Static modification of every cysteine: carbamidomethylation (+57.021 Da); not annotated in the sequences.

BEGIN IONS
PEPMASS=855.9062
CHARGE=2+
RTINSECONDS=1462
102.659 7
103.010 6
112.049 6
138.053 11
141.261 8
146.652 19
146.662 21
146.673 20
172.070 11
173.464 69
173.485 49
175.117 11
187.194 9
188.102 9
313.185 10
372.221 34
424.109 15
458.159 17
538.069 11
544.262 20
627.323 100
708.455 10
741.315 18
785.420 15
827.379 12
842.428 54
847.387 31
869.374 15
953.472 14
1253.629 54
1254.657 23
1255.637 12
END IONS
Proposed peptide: GNNGDP[Oxidation]GLQGP[Oxidation]KGDAGPK
Est. probability: 40%
Also possible: none
Peak labels: 172.070 b2+ | 372.221 y4+ | 458.159 b5+ | 544.262 y6+ | 627.323 y13++ | 741.315 b8+ | 785.420 y8+ | 827.379 y17++ | 842.428 y9+ | 847.387 precursor-NH3++ | 869.374 b9+ | 953.472 y10-NH3+ | 1253.629 y13+

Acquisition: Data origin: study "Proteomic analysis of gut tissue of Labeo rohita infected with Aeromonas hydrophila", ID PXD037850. Species: Labeo rohita. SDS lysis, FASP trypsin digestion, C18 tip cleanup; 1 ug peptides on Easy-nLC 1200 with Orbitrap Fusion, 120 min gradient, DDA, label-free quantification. Conditions of this sample: material: intestine tissue; treatment: vehicle (PBS injection); time: 48 hours post infection. The protease used was trypsin. Peptides were fragmented with HCD and the spectra were recorded on Orbitrap Fusion.